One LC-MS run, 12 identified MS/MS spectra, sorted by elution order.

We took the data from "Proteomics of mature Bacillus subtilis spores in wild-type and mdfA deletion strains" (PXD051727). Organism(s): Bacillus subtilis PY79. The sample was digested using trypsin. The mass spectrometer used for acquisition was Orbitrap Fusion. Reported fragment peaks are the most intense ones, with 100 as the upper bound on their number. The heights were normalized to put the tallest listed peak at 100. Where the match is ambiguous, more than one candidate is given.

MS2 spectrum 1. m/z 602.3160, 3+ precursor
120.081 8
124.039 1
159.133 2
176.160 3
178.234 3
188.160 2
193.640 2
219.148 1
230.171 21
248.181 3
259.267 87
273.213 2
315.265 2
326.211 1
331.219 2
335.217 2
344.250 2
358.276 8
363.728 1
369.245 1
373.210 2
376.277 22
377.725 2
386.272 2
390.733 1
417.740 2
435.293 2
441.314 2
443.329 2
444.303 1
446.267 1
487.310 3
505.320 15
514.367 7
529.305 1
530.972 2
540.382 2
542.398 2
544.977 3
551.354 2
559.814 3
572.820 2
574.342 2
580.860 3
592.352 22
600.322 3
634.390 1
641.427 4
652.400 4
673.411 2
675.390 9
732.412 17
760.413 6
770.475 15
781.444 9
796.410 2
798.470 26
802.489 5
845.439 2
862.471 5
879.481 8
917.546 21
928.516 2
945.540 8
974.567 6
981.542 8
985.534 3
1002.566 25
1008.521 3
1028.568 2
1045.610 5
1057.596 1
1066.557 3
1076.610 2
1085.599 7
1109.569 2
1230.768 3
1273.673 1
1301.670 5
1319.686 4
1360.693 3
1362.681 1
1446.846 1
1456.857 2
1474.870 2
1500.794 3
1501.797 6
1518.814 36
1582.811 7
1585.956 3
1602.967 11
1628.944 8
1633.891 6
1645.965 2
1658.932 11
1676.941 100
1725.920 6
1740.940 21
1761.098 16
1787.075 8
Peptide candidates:
  [+229.1629]-RM[+15.9949]VTEFGM[+15.9949]SEK[+229.1629] [0.90]
Calculated mass: 1803.9265 Da; Mass error: -0.2 ppm; Explained intensity: 29%; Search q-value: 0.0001; Order not fixed by the main ion series: M2-E5
Fragment matches: b5-CH4SO at 798.47 | b7-CH4SO at 1002.57 | y1 at 376.28 | y3 at 592.35 | intact tag at 230.17 | y5-CH4SO at 732.41 | y2 at 505.32 | y4-CH4SO at 675.39 | b6-CH4SO at 945.54 | a1 at 358.28 | imm. F at 120.08 | y6-CH4SO at 879.48 | b5 at 862.47 | b7 at 1066.56 | y7-CH4SO at 1008.52 | y2-H2O at 487.31 | b5-NH3 at 845.44 | b1 at 386.27 | y3-H2O at 574.34 | y5 at 796.41 | b1++ at 193.64 | y8-CH4SO at 1109.57

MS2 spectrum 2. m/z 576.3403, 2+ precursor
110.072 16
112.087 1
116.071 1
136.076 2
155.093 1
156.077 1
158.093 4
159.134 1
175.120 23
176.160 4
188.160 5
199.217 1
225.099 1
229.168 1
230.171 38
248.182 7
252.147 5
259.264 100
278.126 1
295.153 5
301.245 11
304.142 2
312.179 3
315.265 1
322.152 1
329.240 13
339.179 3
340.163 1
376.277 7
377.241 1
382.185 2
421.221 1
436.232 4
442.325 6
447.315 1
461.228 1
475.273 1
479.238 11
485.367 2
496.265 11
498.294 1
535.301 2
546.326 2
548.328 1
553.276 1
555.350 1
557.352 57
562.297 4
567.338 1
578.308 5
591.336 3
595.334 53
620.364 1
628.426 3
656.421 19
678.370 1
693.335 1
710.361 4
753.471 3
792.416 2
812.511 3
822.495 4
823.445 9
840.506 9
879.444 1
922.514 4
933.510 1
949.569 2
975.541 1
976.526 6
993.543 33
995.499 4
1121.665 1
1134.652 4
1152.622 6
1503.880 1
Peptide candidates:
  [+229.1629]-VLDVPSHR [0.99]
Calculated mass: 1150.6661 Da; Mass error: -0.1 ppm; Explained intensity: 57%; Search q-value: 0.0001; Order not fixed by the main ion series: none
Fragment matches: b3 at 557.35 | y5 at 595.33 | intact tag at 230.17 | y1 at 175.12 | b4 at 656.42 | imm. H at 110.07 | b1 at 329.24 | y4-NH3 at 479.24 | a1 at 301.25 | y4 at 496.27 | y7 at 823.45 | b6 at 840.51 | b2 at 442.33 | y5-NH3 at 578.31 | y2-NH3 at 295.15 | b6-H2O at 822.50 | y1-NH3 at 158.09 | y6 at 710.36 | y2 at 312.18 | b5 at 753.47 | a6 at 812.51 | a4 at 628.43 | y3-NH3 at 382.19 | int PSH-H2O at 304.14 | int SH at 225.10 | int PSH at 322.15 | y6-NH3 at 693.34 | precursor-H2O++ at 567.34 | int VPSH at 421.22 | imm. R-NH3 at 112.09

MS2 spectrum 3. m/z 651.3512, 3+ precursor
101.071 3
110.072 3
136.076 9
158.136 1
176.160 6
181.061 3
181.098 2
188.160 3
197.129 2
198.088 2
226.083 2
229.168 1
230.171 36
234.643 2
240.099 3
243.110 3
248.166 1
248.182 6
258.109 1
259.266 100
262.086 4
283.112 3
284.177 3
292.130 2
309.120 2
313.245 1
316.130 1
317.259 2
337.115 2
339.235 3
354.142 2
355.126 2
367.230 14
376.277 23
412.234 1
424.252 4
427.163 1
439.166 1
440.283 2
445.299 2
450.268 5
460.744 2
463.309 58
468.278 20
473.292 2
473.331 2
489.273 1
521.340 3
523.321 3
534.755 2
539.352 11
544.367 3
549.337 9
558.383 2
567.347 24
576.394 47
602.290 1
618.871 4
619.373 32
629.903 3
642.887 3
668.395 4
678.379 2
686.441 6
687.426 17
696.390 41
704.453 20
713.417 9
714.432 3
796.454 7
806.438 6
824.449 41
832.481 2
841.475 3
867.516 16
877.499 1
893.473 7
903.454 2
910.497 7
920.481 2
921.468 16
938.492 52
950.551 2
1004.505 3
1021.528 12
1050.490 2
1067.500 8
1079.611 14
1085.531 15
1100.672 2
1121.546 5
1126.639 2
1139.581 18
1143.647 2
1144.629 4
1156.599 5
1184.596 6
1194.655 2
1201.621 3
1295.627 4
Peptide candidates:
  [+229.1629]-HTVEQNM[+15.9949]YQLSK[+229.1629] [0.99]
Calculated mass: 1951.0239 Da; Mass error: +4.0 ppm; Explained intensity: 65%; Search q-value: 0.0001; Order not fixed by the main ion series: none
Fragment matches: y2 at 463.31 | b6 at 938.49 | y3 at 576.39 | b5 at 824.45 | b4 at 696.39 | intact tag at 230.17 | b3 at 567.35 | y1 at 376.28 | y4 at 704.45 | b2 at 468.28 | y4-NH3 at 687.43 | b6-NH3 at 921.47 | y5 at 867.52 | b7 at 1085.53 | b1 at 367.23 | b7-CH4SO at 1021.53 | a3 at 539.35 | imm. Y at 136.08 | b3-H2O at 549.34 | a5 at 796.45 | a6 at 910.50 | b5-H2O at 806.44 | y4-H2O at 686.44 | b8-CH4SO at 1184.60 | b2-H2O at 450.27 | a4 at 668.40 | int NM[+15.9949] at 262.09 | imm. Q at 101.07 | a1 at 339.24 | int EQ-H2O at 240.10 | imm. H at 110.07 | b3++ at 284.18 | int QN at 243.11 | y3-H2O at 558.38 | y6-CH4SO at 950.55 | int YQ at 292.13 | b6-H2O++ at 460.74 | b2++ at 234.64 | b6-H2O at 920.48 | a2 at 440.28 | y2-H2O at 445.30 | b4-H2O at 678.38 | b7-NH3++ at 534.76 | int M[+15.9949]YQ at 439.17 | int EQ at 258.11

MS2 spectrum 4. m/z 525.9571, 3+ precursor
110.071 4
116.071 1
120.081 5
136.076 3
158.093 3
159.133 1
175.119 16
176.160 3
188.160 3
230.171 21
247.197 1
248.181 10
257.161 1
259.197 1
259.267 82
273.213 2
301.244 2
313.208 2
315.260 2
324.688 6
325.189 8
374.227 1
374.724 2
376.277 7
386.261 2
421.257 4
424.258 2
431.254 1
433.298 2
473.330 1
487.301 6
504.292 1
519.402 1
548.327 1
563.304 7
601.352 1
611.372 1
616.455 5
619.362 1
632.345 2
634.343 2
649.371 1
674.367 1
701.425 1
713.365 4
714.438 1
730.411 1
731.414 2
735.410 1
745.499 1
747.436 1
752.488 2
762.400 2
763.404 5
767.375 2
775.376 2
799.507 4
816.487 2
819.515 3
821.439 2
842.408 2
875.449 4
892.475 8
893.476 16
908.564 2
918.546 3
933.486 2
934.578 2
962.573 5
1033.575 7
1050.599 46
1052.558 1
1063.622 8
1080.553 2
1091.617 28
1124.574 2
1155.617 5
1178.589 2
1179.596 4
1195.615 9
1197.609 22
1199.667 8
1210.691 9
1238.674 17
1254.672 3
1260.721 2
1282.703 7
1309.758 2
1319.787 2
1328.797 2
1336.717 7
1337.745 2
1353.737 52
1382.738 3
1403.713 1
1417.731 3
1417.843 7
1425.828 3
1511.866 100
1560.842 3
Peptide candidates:
  [+229.1629]-M[+15.9949]K[+229.1629]EYEFVR [0.90]
Calculated mass: 1574.8532 Da; Mass error: -2.4 ppm; Explained intensity: 16%; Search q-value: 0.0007; Order not fixed by the main ion series: Y4-E5, F6-V7
Fragment matches: b5-CH4SO at 1091.62 | intact tag at 230.17 | y1 at 175.12 | y7 at 1199.67 | b5 at 1155.62 | b4-CH4SO at 962.57 | imm. F at 120.08 | b3-CH4SO at 799.51 | y5 at 713.37 | y3 at 421.26 | y1-NH3 at 158.09 | imm. Y at 136.08 | y6 at 842.41 | y2-NH3 at 257.16
Likely also present: [+229.1629]-FADAQIR, 2+, precursor 525.30. Ions: y4 at 487.30 | b3 at 563.30 | b4 at 634.34 | b5 at 762.40

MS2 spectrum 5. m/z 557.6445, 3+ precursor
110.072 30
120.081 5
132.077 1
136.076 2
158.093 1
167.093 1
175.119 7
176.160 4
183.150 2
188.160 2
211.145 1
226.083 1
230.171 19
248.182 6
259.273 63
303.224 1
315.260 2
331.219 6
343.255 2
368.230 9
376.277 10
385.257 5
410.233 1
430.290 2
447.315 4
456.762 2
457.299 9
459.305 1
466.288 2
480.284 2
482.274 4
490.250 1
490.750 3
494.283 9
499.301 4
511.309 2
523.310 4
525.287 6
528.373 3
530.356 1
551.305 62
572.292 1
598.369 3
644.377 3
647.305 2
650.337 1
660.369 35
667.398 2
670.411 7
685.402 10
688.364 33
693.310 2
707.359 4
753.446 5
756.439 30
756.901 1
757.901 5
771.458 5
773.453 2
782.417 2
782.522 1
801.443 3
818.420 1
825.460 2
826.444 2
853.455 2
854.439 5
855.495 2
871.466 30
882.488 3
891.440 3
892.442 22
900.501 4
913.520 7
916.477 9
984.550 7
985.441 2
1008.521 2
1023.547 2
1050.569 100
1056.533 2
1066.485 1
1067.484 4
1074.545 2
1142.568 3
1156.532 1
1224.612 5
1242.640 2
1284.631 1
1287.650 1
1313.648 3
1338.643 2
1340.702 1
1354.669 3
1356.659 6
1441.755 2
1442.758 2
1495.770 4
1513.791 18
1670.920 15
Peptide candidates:
  [+229.1629]-TYGHLNASVNPLR [0.99]
Calculated mass: 1669.9103 Da; Mass error: +0.8 ppm; Explained intensity: 41%; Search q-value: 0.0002; Order not fixed by the main ion series: P11-L12
Fragment matches: b3 at 551.31 | a4 at 660.37 | b4 at 688.36 | imm. H at 110.07 | y7 at 756.44 | intact tag at 230.17 | precursor at 1670.92 | y6 at 685.40 | b2 at 494.28 | y3-NH3 at 368.23 | y1 at 175.12 | b1 at 331.22 | y3 at 385.26 | y4-NH3 at 482.27 | a3 at 523.31 | y4 at 499.30 | b5 at 801.44 | y5 at 598.37 | b8-NH3 at 1056.53 | imm. Y at 136.08 | a5 at 773.45 | a2 at 466.29 | y6-H2O at 667.40 | y8-NH3 at 853.46 | a1 at 303.22 | y12 at 1340.70 | y1-NH3 at 158.09

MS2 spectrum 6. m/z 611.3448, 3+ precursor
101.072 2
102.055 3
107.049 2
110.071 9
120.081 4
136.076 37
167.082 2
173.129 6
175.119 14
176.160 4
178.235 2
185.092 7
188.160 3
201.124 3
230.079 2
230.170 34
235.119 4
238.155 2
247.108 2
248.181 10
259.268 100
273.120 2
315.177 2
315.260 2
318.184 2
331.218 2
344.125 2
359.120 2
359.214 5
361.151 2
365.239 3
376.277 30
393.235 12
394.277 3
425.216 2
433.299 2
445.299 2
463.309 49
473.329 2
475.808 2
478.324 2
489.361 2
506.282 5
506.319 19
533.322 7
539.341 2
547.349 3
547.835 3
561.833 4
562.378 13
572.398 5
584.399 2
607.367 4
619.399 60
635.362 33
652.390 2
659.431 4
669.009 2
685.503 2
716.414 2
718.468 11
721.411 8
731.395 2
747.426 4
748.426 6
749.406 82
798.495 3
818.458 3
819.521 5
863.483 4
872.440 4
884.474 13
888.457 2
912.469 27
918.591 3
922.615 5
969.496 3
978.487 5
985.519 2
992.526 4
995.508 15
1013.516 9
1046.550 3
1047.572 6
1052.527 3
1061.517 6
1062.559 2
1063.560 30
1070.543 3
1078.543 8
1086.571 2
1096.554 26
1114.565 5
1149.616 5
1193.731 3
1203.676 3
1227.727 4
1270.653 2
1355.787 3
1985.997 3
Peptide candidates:
  [+229.1629]-YLENYTTVGVSK[+229.1629] [0.99]
Calculated mass: 1831.0133 Da; Mass error: -0.4 ppm; Explained intensity: 58%; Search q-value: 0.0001; Order not fixed by the main ion series: none
Fragment matches: b4 at 749.41 | y4 at 619.40 | y2 at 463.31 | imm. Y at 136.08 | intact tag at 230.17 | b3 at 635.36 | y1 at 376.28 | b5 at 912.47 | b7-H2O at 1096.55 | b2 at 506.32 | b6-H2O at 995.51 | y3 at 562.38 | a5 at 884.47 | b1 at 393.24 | y5 at 718.47 | b6 at 1013.52 | a4 at 721.41 | int TV-CO at 173.13 | b7 at 1114.57 | y6 at 819.52 | a3 at 607.37 | int TV at 201.12 | imm. E at 102.06 | a1 at 365.24 | a2 at 478.32 | a6 at 985.52 | b9 at 1270.65 | y2-H2O at 445.30 | a7 at 1086.57 | b4-H2O at 731.40

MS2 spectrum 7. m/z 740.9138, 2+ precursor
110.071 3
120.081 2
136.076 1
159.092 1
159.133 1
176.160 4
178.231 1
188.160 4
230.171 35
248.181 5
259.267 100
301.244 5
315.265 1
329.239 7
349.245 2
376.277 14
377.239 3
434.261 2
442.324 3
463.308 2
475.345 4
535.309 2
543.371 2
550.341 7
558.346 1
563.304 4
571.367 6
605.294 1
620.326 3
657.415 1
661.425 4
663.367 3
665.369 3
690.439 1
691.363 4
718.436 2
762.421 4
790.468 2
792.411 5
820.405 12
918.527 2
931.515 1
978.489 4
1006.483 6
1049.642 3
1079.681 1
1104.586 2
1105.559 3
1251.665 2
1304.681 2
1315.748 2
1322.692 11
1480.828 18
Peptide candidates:
  [+229.1629]-FGEGAEWVK[+229.1629] [0.99]
Calculated mass: 1479.8128 Da; Mass error: +0.2 ppm; Explained intensity: 43%; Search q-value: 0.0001; Order not fixed by the main ion series: none
Fragment matches: intact tag at 230.17 | precursor at 1480.83 | y1 at 376.28 | b6 at 820.41 | b7 at 1006.48 | a6 at 792.41 | b5 at 691.36 | a7 at 978.49 | y2 at 475.35 | y3 at 661.43 | b3 at 563.30 | a5 at 663.37 | b8 at 1105.56 | b4 at 620.33 | b1 at 377.24 | a1 at 349.25 | imm. F at 120.08 | y8 at 1104.59 | y6 at 918.53 | a3 at 535.31 | b2 at 434.26 | y4 at 790.47 | imm. W at 159.09

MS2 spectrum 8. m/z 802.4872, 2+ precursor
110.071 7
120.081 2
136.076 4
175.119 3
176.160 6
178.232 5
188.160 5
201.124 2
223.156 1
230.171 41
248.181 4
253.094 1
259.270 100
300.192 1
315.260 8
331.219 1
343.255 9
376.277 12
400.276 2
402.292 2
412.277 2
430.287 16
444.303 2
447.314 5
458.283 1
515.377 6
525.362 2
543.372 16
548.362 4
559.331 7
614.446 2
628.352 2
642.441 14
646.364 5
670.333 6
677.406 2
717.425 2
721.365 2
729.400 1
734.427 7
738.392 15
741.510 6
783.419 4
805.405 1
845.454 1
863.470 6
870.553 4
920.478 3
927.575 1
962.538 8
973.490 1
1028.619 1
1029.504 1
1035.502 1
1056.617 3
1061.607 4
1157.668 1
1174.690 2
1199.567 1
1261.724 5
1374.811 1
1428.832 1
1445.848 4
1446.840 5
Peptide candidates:
  [+229.1629]-LSLVVEGETAK[+229.1629] [0.99]
Calculated mass: 1602.9598 Da; Mass error: +0.0 ppm; Explained intensity: 48%; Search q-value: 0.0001; Order not fixed by the main ion series: none
Fragment matches: intact tag at 230.17 | b2 at 430.29 | b3 at 543.37 | b4 at 642.44 | y1 at 376.28 | b1 at 343.26 | y7 at 962.54 | a1 at 315.26 | y5 at 734.43 | y6 at 863.47 | b5 at 741.51 | a3 at 515.38 | y2 at 447.31 | y10 at 1261.72 | y8 at 1061.61 | y3 at 548.36 | b6 at 870.55 | b8 at 1056.62 | a4 at 614.45 | a2 at 402.29 | b3-H2O at 525.36 | b2-H2O at 412.28 | y9 at 1174.69 | y4 at 677.41 | y6-H2O at 845.45 | b7 at 927.58 | a8 at 1028.62 | b9 at 1157.67 | int SLV at 300.19

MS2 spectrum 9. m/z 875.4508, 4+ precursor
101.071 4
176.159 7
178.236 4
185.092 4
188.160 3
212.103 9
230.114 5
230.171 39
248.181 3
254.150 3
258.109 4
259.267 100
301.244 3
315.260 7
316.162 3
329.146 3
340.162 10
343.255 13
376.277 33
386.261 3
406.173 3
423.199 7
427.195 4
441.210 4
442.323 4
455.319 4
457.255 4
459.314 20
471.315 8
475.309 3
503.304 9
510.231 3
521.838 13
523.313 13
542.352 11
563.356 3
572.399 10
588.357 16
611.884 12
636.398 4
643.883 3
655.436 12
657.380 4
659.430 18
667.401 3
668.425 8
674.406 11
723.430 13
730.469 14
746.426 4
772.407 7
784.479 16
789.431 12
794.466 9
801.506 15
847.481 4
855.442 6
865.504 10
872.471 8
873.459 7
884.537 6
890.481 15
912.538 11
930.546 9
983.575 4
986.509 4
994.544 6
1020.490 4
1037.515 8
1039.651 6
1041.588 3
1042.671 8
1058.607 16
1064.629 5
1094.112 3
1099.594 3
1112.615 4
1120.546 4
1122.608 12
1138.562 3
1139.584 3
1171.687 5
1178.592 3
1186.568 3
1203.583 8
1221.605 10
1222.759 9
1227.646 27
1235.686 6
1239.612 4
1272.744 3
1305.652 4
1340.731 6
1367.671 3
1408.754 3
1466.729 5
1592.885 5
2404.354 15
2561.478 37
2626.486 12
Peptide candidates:
  [+42.0106]-SSVK[+229.1629]DTM[+15.9949]TTQVATVSPNQTIQEAASLM[+15.9949]K[+229.1629] [0.90]
Calculated mass: 3497.7999 Da; Mass error: -7.4 ppm; Explained intensity: 30%; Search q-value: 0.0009; Order not fixed by the main ion series: S1-T19
Fragment matches: intact tag at 230.17 | y1 at 376.28 | y2-CH4SO at 459.31 | y4-CH4SO at 659.43 | y8-CH4SO at 1058.61 | y6-CH4SO at 801.51 | y5-CH4SO at 730.47 | y2 at 523.31 | y4 at 723.43 | y8 at 1122.61 | y3-CH4SO at 572.40 | y6 at 865.50 | y5 at 794.47 | y7-CH4SO at 930.55 | y14-NH3++ at 873.46 | y7 at 994.54 | y9 at 1235.69 | y9-CH4SO at 1171.69 | imm. Q at 101.07 | y3 at 636.40 | b8-NH3 at 1120.55 | y10-CH4SO at 1272.74
Likely also present: [+229.1629]-LQALEQAEDLPM[+15.9949]PK[+229.1629]PDK[+229.1629], 3+, precursor 876.16. Ions: b2 at 471.32 | b3 at 542.35 | y3 at 588.36 | b4 at 655.44 | b5 at 784.48 | b6 at 912.54 | b7 at 983.58 | y5 at 1042.67 | b8 at 1112.62 | b9 at 1227.65 | b10 at 1340.73

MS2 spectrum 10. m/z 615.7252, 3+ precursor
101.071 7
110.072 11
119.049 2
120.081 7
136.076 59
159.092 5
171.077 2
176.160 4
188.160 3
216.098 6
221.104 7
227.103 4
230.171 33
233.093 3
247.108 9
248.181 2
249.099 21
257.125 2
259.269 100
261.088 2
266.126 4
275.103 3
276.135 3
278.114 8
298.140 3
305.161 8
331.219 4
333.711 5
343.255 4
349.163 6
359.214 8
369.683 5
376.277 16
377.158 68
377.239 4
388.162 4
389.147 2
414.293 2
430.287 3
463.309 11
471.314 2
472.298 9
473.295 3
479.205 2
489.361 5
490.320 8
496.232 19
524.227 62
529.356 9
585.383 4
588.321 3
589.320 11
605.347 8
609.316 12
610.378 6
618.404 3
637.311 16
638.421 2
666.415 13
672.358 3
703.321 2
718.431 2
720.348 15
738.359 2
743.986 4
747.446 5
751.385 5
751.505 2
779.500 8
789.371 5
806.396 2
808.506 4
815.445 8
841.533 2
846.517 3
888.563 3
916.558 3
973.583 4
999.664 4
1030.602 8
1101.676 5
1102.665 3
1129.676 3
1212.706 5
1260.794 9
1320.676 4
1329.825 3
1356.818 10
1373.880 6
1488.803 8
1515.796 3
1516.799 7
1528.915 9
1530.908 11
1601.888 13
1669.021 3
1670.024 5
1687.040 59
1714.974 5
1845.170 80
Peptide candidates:
  [+229.1629]-ELIGK[+229.1629]VEELK[+229.1629] [0.90]
Calculated mass: 1844.1591 Da; Mass error: -2.9 ppm; Explained intensity: 20%; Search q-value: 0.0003; Order not fixed by the main ion series: G4-K5
Fragment matches: precursor at 1845.17 | intact tag at 230.17 | y1 at 376.28 | b8 at 1356.82 | y7 at 1260.79 | b2 at 472.30 | b1 at 359.21 | y8 at 1373.88 | y2 at 489.36 | y4 at 747.45 | b5 at 999.66 | b3 at 585.38 | a1 at 331.22 | y9++ at 743.99 | y5 at 846.52 | y3 at 618.40
Likely also present: [+229.1629]-TVVHLHGGVTPDDSDGYPEAWFSK[+229.1629], 5+, precursor 615.31. Ions: b2 at 430.29 | y2 at 463.31 | b3 at 529.36 | y3 at 610.38 | b4 at 666.42 | b5 at 779.50 | b6 at 916.56 | b7 at 973.58 | b8 at 1030.60 | b9 at 1129.68

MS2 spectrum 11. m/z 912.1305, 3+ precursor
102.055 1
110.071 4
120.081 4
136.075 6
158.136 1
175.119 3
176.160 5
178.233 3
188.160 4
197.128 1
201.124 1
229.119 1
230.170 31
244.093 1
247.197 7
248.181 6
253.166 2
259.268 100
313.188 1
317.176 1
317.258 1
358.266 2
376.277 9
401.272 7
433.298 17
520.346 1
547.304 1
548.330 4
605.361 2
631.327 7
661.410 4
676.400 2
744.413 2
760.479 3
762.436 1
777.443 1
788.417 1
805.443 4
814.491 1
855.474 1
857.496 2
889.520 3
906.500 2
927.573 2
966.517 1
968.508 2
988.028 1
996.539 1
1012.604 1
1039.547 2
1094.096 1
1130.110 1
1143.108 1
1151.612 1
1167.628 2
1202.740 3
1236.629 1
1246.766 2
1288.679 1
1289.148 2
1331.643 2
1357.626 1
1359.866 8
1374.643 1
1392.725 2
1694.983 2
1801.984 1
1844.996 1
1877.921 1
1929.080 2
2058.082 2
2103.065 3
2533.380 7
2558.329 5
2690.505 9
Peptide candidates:
  [+229.1629]-GTQDILPGESDRWQFVEQIMR [0.90]
Calculated mass: 2733.3747 Da; Mass error: -1.9 ppm; Explained intensity: 16%; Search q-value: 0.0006; Order not fixed by the main ion series: G1-D4, P7-D11, W13-E17, Q18-M20
Fragment matches: intact tag at 230.17 | b4 at 631.33 | imm. F at 120.08 | y1 at 175.12 | b6 at 857.50 | y10 at 1392.73 | b5 at 744.41 | y9 at 1236.63 | imm. E at 102.06 | y4 at 547.30

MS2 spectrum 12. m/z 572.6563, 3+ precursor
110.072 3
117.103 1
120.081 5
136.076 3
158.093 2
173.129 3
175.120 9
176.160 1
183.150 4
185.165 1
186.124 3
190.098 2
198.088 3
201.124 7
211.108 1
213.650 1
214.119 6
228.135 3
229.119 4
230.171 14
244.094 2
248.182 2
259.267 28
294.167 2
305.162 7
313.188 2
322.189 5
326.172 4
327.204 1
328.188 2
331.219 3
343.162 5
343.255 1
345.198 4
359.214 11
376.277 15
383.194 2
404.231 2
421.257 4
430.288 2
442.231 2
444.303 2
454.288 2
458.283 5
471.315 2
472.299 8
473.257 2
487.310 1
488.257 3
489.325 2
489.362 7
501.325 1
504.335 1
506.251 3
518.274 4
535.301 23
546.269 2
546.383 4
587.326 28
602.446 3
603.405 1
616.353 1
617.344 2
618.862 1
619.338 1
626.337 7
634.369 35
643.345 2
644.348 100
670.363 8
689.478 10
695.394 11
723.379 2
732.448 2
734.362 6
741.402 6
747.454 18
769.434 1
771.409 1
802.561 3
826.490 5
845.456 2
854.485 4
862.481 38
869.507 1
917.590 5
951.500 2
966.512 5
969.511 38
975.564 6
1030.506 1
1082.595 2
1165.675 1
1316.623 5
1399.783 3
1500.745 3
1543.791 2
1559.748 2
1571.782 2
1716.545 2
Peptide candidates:
  [+229.1629]-EIDGPIDIVNVFR [0.99]
Calculated mass: 1714.9457 Da; Mass error: +0.8 ppm; Explained intensity: 67%; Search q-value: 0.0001; Order not fixed by the main ion series: none
Fragment matches: b4 at 644.35 | b7 at 969.51 | y7 at 862.48 | y5 at 634.37 | b3 at 587.33 | y4 at 535.30 | y6 at 747.45 | intact tag at 230.17 | b1 at 359.21 | y1 at 175.12 | b2 at 472.30 | b4-H2O at 626.34 | int ID-CO at 201.12 | y2-NH3 at 305.16 | int VN at 214.12 | y8 at 975.56 | b5 at 741.40 | a6 at 826.49 | imm. F at 120.08 | y2 at 322.19 | y3 at 421.26 | y4-NH3 at 518.27 | b6 at 854.49 | int PID at 326.17 | int ID at 229.12 | a1 at 331.22 | int VN-CO at 186.12 | b8 at 1082.60 | a2 at 444.30 | int VNV at 313.19 | y1-NH3 at 158.09 | int DIVN at 442.23 | b7-H2O at 951.50 | b2-H2O at 454.29 | y5-NH3 at 617.34 | y3-NH3 at 404.23 | y7-NH3 at 845.46 | int DIV at 328.19 | int IDGP at 383.19 | int IVN at 327.20 | a4 at 616.35